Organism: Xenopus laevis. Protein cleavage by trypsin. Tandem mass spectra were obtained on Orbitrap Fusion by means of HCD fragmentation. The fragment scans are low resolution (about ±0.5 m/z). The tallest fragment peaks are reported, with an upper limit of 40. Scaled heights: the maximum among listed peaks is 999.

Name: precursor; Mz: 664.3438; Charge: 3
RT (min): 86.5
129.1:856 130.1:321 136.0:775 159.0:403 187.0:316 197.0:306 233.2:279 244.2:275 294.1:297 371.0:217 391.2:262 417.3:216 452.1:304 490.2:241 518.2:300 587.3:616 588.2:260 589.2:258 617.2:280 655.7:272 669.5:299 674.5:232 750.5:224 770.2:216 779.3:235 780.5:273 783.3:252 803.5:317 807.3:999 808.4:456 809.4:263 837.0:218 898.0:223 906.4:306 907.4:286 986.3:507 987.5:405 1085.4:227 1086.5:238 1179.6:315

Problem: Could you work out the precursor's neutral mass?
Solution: That works out to 1990.010 Da: (m/z − 1.00728) × 3.

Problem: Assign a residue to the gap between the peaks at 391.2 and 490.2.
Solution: The distance between the peaks is 99.0, which fits the residue mass of valine (V), 99.1.

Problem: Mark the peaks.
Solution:
129.1 y1-H2O+
136.0 Y immonium
159.0 a2+
187.0 b2+
294.1 y5++ or b6++
391.2 y3+
490.2 y4+
587.3 y5+
588.2 y5+ 13C
750.5 y6+ or y14-H2O++
779.3 y15-NH3++ or y15-H2O++
807.3 y7+
808.4 y7+ 13C
906.4 y8+
986.3 b10+
987.5 b10+ 13C
1085.4 b11+

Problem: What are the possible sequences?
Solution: {"DADDGLKAAEVVGYPVMIK": 0.99}

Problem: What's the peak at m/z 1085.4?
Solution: It is b11+ at m/z 1085.4: the first 11 residues (DADDGLKAAEV), charge 1+.

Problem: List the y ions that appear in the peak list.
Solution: y3, y4, y5, y7 and y8.